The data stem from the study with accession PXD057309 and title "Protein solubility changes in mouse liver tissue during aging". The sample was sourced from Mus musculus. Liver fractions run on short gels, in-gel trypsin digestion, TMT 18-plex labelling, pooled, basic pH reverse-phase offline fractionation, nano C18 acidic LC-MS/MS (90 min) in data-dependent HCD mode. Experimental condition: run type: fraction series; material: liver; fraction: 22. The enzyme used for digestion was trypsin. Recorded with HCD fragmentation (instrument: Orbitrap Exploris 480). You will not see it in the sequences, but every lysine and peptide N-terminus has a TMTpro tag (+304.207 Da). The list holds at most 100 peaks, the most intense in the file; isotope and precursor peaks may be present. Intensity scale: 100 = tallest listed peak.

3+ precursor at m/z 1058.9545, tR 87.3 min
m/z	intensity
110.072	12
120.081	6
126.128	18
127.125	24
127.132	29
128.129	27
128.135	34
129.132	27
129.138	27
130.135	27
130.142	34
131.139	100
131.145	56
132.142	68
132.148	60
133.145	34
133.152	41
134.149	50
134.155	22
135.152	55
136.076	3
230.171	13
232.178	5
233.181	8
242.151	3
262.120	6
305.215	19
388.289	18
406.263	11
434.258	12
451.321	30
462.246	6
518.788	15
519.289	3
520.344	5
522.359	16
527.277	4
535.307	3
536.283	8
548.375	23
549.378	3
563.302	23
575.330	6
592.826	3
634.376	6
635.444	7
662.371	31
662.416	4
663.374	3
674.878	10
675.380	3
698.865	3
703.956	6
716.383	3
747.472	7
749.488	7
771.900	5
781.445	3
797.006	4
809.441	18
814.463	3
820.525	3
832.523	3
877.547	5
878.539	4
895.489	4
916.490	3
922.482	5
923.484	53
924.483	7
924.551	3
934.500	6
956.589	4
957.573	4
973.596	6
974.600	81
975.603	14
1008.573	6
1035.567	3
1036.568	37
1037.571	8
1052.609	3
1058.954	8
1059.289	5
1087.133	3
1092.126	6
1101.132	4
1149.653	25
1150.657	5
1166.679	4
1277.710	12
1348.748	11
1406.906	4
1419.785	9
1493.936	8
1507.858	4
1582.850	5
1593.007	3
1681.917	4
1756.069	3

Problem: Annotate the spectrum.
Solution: 451.321 -> y1 +K, 522.359 -> y2 +A, 635.444 -> y3 +L, 749.488 -> y4 +N, 820.525 -> y5 +A, 877.547 -> y6 +G, 974.600 -> y7 +P, 1406.906 -> y8 +K, 703.956 -> y8^2+, 1493.936 -> y9 +S, 747.472 -> y9^2+, 1593.007 -> y10 +V, 797.006 -> y10^2+, 1756.069 -> y11 +Y, 878.539 -> y11^2+, 434.258 -> b1 +E, 563.302 -> b2 +E, 662.371 -> b3 +V, 809.441 -> b4 +F, 923.484 -> b5 +N, 1036.568 -> b6 +I, 1149.653 -> b7 +L, 1277.710 -> b8 +Q, 1348.748 -> b9 +A, 1419.785 -> b10 +A, 1582.850 -> b11 +Y, 1681.917 -> b12 +V, 1101.132 -> b14^2+ +SK, 957.573 -> y7-17, 1092.126 -> b14-18^2+, 406.263 -> a1, 535.307 -> a2, 634.376 -> a3, 781.445 -> a4, 895.489 -> a5, 1008.573 -> a6, 1058.954 -> precursor^3+, 242.151 -> internal LQ, 262.120 -> internal FN, 520.344 -> internal SK, 120.081 -> F immonium, 136.076 -> Y immonium, 305.215 -> intact tag, 126.128 -> tag reporter, 127.125 -> tag reporter, 127.132 -> tag reporter, 128.129 -> tag reporter, 128.135 -> tag reporter, 129.132 -> tag reporter, 129.138 -> tag reporter, 130.135 -> tag reporter, 130.142 -> tag reporter, 131.139 -> tag reporter, 131.145 -> tag reporter, 132.142 -> tag reporter, 132.148 -> tag reporter, 133.145 -> tag reporter, 133.152 -> tag reporter, 134.149 -> tag reporter, 134.155 -> tag reporter, 135.152 -> tag reporter, 663.374 -> b3 iso1, 924.483 -> b5 iso1, 975.603 -> y7 iso1, 1037.571 -> b6 iso1, 1059.289 -> precursor^3+ iso1, 1150.657 -> b7 iso1

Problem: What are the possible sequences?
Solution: EEVFNILQAAYVSKPGANLAK
Certainty: confident

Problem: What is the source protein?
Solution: Hepatocyte growth factor receptor (Met, P16056), residues 310 to 330.

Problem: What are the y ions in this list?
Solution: y1, y2, y3, y4, y5, y6, y7, y8, y9, y10 and y11.